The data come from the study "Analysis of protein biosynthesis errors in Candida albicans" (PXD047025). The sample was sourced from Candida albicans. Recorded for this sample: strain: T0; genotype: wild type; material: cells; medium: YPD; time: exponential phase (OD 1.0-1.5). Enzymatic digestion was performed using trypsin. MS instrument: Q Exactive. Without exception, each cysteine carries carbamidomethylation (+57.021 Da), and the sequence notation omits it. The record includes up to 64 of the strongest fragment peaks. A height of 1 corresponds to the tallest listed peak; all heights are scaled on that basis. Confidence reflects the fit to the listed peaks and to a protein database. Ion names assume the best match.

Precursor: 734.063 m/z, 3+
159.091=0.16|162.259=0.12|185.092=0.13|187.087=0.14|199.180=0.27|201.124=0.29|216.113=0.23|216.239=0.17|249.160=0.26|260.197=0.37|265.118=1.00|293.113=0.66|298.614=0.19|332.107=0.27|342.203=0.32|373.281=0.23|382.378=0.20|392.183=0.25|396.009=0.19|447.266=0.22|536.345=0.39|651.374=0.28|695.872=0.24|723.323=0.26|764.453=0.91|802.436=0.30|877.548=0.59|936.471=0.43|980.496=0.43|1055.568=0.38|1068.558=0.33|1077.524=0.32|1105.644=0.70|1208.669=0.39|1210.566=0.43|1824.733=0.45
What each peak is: 260.20 (y2); 373.28 (y3); 536.35 (y4); 651.37 (y5); 764.45 (y6); 877.55 (y7); 1105.64 (y9); 293.11 (b2); 1210.57 (b11); 1077.52 (b10-H2O); 265.12 (a2); 201.12 (int TV); 342.20 (int DIL); 392.18 (int IDY)
First choice: YETTGSKQTVDILIDYIIK [near certain]
Modified residues: none; Elemental formula: C100H162N22O33; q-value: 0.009; Observed mass: 2199.167 Da; Termini: one end was not made by the enzyme; Order not shown by the fragments: Y1-E2, T3-V10, I18-K19